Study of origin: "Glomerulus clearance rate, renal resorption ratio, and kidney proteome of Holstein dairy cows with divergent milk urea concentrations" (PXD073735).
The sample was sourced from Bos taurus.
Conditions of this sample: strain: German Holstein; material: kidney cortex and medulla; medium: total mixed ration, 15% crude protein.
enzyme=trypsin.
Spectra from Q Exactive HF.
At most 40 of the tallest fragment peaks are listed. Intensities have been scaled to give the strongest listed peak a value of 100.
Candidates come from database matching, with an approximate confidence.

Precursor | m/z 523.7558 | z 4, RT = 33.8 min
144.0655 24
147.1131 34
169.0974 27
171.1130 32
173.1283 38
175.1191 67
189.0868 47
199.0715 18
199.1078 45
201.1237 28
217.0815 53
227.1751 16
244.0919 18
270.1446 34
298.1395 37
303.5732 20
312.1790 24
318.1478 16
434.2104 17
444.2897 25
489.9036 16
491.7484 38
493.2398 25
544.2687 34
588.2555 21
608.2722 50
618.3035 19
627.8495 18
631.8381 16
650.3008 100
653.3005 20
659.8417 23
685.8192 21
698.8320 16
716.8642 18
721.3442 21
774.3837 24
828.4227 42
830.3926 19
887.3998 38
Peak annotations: 147.1131 y1 | 493.2398 y4 | 608.2722 y5 | 721.3442 y6 | 659.8417 y12^2 | 716.8642 y13^2 | 774.3837 y14^2 | 217.0815 b2 | 201.1237 y2-17 | 544.2687 y5-64 | 199.0715 b2-18 | 298.1395 b3-18 | 189.0868 a2
Top candidate: DTVTQDNGIRPSSLDQM(ox)AK
Reliability: very likely, 90%
Runners-up: none
Modifications: oxidation on M17
Chemical formula: C84H142N26O34S
Monoisotopic mass: 2090.9902 Da
Error: +1.8 ppm
Intensity explained: 34%
Bonds covered: 8 of 18
Protein match: Trifunctional enzyme subunit beta, mitochondrial (HADHB, O46629)
Taxon: Bos taurus
Precursor neutral mass: 2090.994 Da